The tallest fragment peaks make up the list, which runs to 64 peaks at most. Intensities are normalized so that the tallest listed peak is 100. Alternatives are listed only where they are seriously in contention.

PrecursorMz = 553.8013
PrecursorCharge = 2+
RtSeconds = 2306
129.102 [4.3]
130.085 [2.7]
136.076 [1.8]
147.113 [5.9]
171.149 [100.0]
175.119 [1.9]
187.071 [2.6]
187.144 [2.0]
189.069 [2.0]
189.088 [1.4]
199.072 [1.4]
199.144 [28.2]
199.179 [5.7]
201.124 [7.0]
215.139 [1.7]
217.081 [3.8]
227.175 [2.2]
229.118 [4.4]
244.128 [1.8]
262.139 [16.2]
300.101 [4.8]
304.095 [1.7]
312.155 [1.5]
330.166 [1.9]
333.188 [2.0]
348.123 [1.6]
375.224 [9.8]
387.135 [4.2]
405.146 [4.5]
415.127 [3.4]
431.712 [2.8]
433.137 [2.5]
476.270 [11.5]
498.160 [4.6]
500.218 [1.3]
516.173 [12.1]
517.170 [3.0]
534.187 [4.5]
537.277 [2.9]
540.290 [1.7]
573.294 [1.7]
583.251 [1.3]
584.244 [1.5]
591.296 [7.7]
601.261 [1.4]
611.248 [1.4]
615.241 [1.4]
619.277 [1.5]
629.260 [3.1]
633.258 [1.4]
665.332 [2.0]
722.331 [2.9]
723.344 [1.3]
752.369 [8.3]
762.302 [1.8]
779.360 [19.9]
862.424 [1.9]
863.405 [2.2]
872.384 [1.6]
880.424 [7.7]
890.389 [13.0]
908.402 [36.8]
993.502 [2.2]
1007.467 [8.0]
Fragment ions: 175.119: y1 +R, 333.188: y3 +GT, 537.277: y5 +GF, 665.332: y6 +Q, 752.369: y7 +S, 880.424: y8 +Q, 993.502: y9 +L, 227.175: b2 +IL, 862.424: y8-H2O, 863.405: y8-NH3, 431.712: y8-H2O++, 199.179: a2
Match: ILQSQGFGTR
Probability correct: 0.90
Runners-up: nothing close
Mods: none
Molecular formula: C48H79N15O15
Monoisotopic mass: 1105.5880 Da
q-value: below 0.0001
Likely co-fragmented peptide: VVEGMDTIDK, charge 2, m/z 553.77; its peaks: 147.113: y1, 199.144: b2, 262.139: y2, 375.224: y3, 476.270: y4, 591.296: y5, 779.360: y7, 908.402: y8, 1007.467: y9

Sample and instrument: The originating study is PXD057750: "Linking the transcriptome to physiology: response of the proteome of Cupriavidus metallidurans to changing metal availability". The sample under study is from Cupriavidus metallidurans CH34. Conditions of this sample: medium: Tris-buffered mineral salt medium with sodium gluconate. Proteins were proteolysed with trypsin. MS2 spectra: HCD, acquired on Orbitrap Exploris 480.